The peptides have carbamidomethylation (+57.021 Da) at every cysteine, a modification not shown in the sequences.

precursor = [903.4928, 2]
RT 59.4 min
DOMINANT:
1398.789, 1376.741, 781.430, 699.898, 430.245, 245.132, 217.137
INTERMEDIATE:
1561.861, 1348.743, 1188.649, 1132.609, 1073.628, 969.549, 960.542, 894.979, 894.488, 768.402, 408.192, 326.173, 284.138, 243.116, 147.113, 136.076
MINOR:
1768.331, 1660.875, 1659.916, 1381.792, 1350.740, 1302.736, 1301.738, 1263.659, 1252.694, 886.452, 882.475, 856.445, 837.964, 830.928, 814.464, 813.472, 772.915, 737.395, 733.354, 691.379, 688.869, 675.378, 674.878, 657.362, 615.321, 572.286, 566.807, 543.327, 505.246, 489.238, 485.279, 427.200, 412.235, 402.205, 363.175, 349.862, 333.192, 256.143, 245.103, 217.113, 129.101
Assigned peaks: 129.10 [y1-H2O], 136.08 [imm Y], 147.11 [y1], 217.14 [a2], 245.13 [b2], 256.14 [int PW-CO], 284.14 [int PW], 326.17 [int PLD], 333.19 [y2], 408.19 [b3], 412.24 [y3-H2O], 430.25 [y3], 489.24 [int YPLD], 505.25 [b4], 543.33 [y4], 657.36 [y5], 688.87 [b11^2+], 691.38 [y11-NH3^2+], 699.90 [y11^2+], 733.35 [b6], 737.40 [b12^2+], 772.92 [y12-NH3^2+], 781.43 [y12^2+], 813.47 [y6], 837.96 [y13^2+], 894.49 [prec-H2O^2+], 894.98 [prec-NH3^2+], 960.54 [y7], 1073.63 [y8], 1188.65 [y9], 1263.66 [b10], 1301.74 [y10], 1302.74 [y10 M+1], 1348.74 [a11], 1376.74 [b11], 1398.79 [y11], 1561.86 [y12]
Shortlist:
1) MIYPLDLFRNIPWK	0.99
Elemental formula: C88H132N20O19S
Mass error: +0.7 ppm
Precursor neutral mass: 1804.971 Da

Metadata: The sample: run type: standard. Fragment ions were generated by HCD. Sample: chemically synthesised peptides.